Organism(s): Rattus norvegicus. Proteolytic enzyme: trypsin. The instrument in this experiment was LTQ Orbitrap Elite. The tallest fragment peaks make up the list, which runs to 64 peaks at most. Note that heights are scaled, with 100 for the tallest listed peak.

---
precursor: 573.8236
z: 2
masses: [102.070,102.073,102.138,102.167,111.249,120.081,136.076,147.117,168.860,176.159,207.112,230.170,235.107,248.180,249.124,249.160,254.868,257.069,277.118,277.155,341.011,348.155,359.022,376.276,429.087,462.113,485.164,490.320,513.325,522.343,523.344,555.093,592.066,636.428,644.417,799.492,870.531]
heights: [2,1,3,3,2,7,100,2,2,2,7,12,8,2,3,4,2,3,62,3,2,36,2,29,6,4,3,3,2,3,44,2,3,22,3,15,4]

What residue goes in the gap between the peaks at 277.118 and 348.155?
Measured gap 71.037 versus residue mass 71.037: a match to alanine (A).

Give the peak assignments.
376.276 = y1, 523.344 = y2, 636.428 = y3, 799.492 = y4, 870.531 = y5, 277.118 = b2, 348.155 = b3, 249.124 = a2, 207.112 = internal YA-CO, 235.107 = internal YA, 249.160 = internal YL-CO, 277.155 = internal YL, 120.081 = imm(F), 136.076 = imm(Y), 230.170 = cleaved tag

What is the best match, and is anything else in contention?
(+42.01)-AYAYLFK(+229.16), probability 99%